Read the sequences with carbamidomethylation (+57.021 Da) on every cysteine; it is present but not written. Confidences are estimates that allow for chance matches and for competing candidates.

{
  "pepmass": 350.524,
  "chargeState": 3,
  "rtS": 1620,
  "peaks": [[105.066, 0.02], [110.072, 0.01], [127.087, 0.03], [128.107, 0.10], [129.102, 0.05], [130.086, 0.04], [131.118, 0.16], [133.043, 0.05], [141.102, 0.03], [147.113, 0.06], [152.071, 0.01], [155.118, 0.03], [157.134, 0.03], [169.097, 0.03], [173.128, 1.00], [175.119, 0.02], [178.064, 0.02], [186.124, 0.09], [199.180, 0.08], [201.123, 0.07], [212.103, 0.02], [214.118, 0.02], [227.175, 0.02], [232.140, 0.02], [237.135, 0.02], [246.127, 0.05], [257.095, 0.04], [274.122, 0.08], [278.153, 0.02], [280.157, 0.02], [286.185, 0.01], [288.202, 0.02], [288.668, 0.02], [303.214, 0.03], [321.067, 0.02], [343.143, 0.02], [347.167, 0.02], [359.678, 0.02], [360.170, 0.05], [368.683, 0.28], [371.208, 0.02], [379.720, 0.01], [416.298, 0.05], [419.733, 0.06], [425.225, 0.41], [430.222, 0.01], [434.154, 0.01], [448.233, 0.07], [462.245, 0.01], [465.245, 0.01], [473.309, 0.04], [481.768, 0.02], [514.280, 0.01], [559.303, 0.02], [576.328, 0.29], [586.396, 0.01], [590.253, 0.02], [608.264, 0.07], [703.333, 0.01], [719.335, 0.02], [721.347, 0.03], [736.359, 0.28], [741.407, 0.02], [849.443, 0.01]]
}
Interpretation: SILCCLRK (confidence 99%)
Modified residues: only the fixed ones
Elemental formula: C43H80N14O12S2
Calculated monoisotopic mass: 1048.5522 Da
Share of listed intensity explained: 72%
Cleavages seen: 7 of 7
Taxon: Homo sapiens
Precursor neutral mass: 1048.550 Da
Assignments: [(129.102, "y1-H2O"), (130.086, "y1-NH3"), (133.043, "imm C(cam)"), (147.113, "y1"), (173.128, "a2"), (199.180, "internal IL-CO"), (201.123, "b2"), (227.175, "internal IL"), (246.127, "internal LC-CO"), (274.122, "internal LC"), (280.157, "y4-NH3^2"), (286.185, "y2-NH3"), (288.668, "y4^2"), (303.214, "y2"), (321.067, "internal CC"), (360.170, "y5-NH3^2"), (368.683, "y5^2"), (416.298, "y3"), (425.225, "y6^2"), (430.222, "internal CLR"), (434.154, "internal LCC"), (481.768, "y7^2"), (559.303, "y4-NH3"), (576.328, "y4"), (590.253, "internal CCLR"), (719.335, "y5-NH3"), (736.359, "y5"), (849.443, "y6")]

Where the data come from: Sample source (organism): Homo sapiens. Sample details: strain: HEK293T; medium: DMEM with 10% fetal calf serum and 2 mM glutamine; method: Q Exactive, HCD, label-free. The sample was digested using trypsin. Fragmented using HCD.